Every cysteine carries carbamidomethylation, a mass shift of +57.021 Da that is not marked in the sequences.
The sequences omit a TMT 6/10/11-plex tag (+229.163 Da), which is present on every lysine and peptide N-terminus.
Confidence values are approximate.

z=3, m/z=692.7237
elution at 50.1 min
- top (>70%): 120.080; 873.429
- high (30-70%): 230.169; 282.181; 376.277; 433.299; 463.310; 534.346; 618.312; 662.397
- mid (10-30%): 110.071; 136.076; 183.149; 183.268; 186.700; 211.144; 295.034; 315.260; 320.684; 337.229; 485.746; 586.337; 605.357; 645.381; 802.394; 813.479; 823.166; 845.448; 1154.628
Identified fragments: 120.080 [Imm-F]; 183.149 [internal PL-CO]; 211.144 [internal PL]; 230.169 [whole tag]; 282.181 [internal APL]; 315.260 [a1]; 376.277 [y1]; 463.310 [y2]; 534.346 [y3]; 618.312 [b3]; 645.381 [y4-NH3]; 662.397 [y4]; 802.394 [b5]; 873.429 [b6]; 1154.628 [b9]
Candidates, best first:
#1 LCDPSAPLAFLQASK (prob. 99%)
Formula: C88[13C]8H156N20[15N]2O26S
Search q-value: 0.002
From protein: Adhesion G protein-coupled receptor B1 (ADGRB1, O14514)
Protein's organism: Homo sapiens
Order taken from the database: L1-D3, P4-S5, P7-A9, F10-L11

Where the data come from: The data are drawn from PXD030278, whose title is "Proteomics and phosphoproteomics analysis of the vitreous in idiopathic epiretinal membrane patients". Species: Homo sapiens. Recorded for this sample: material: vitreous humor. Proteins were cut into peptides with trypsin. These are HCD spectra acquired on Orbitrap Exploris 480.